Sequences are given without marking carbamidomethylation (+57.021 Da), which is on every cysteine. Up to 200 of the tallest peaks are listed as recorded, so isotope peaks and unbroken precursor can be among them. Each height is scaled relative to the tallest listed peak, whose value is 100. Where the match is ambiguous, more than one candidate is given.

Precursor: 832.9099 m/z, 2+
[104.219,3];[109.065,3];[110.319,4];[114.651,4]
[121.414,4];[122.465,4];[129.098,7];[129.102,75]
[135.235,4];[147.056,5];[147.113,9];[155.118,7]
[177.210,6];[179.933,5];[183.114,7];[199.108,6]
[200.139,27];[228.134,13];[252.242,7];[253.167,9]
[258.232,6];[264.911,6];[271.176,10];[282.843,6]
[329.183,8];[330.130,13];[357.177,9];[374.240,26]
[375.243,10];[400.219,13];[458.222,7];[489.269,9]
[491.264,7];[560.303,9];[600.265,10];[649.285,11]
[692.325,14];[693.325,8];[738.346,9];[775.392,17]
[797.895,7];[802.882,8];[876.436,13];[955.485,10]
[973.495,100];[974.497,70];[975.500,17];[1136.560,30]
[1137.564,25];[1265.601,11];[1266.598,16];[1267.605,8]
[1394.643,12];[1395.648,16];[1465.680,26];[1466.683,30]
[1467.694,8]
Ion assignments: y1 +K (147.113), y4 +GGL (374.240), y5 +D (489.269), y6 +A (560.303), y8 +SQ (775.392), y9 +T (876.436), y10 +P (973.495), y11 +Y (1136.560), y12 +E (1265.601), y13 +E (1394.643), y14 +A (1465.680), b2 +AK (200.139), b3 +A (271.176), b4 +E (400.219), b6 +EY (692.325), y1-H2O (129.102), y10-H2O (955.485), b2-NH3 (183.114), b3-H2O (253.167), internal PT (199.108), internal GGL (228.134), internal KAE (329.183), internal AEE (330.130), internal KAEE (458.222), internal PTSQAD (600.265), y4 M+1 (375.243), b6 M+1 (693.325), y10 M+1 (974.497), y10 M+2 (975.500), y11 M+1 (1137.564), y12 M+1 (1266.598), y12 M+2 (1267.605), y13 M+1 (1395.648), y14 M+1 (1466.683), y14 M+2 (1467.694)
Best candidate: AKAEEYPTSQADGGLK
Estimated confidence: 0.99
PTMs: none
Calculated mass: 1663.8053 Da
Precursor error: -0.0 ppm
Share of listed intensity explained: 84%
Cleavages seen: 11 of 15
Measured neutral mass: 1663.805 Da
Order not shown by the fragments: A1-K2, S9-Q10, G13-L15

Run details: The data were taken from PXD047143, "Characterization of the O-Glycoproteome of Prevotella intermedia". The material is from Prevotella intermedia ATCC 25611 = DSM 20706. Prevotella intermedia was fractionated into membrane, soluble, detergent-extracted inner membrane and outer membrane vesicle samples to characterise its O-glycoproteome. Some membrane and vesicle samples were partially deglycosylated with trifluoromethanesulfonic acid. Proteins were separated by SDS-PAGE into 12 gel segments, digested and analysed by LC-MS/MS. Recorded for this sample: strain: ATCC 25611. Proteins were proteolysed with trypsin. Measurements were performed with Orbitrap Fusion Lumos as the instrument.